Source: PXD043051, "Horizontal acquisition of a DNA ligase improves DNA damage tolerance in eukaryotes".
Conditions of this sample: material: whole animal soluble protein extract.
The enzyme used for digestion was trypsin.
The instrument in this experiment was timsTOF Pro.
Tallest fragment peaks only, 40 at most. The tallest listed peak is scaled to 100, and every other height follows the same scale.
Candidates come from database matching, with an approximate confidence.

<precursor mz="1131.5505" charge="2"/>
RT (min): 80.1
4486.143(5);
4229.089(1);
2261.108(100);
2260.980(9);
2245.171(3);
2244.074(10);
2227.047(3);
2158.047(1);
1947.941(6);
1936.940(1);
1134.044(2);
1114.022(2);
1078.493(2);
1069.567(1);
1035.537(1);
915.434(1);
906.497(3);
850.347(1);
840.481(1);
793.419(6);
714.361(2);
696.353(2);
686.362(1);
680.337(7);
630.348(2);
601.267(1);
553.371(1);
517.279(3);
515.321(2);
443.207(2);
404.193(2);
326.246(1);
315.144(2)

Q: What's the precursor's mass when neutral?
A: By the relation M = (m/z − 1.00728) × 2, M is 2261.086 Da.

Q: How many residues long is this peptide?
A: Length: 18 residues.

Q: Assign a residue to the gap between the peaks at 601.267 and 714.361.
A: The residue matching the gap of 113.094 is leucine or isoleucine (L/I), residue mass 113.084.

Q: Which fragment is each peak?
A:
y3 +NDR	404.193
y4 +L	517.279
y5 +Y	680.337
y6 +L	793.419
y7 +L	906.497
y8 +Y	1069.567
y16	1947.941
b2 +WQ	315.144
b3 +Q	443.207
b5 +GT	601.267
b6 +I	714.361
b8 +SN	915.434
b9 +Y	1078.493
b6-H2O	696.353
a6	686.362

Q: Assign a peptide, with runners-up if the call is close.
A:
- WQQGTISNYDYLLYLNDR, 99%

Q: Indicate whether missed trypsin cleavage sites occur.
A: No.

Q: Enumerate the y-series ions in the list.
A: y3, y4, y5, y6, y7, y8 and y16.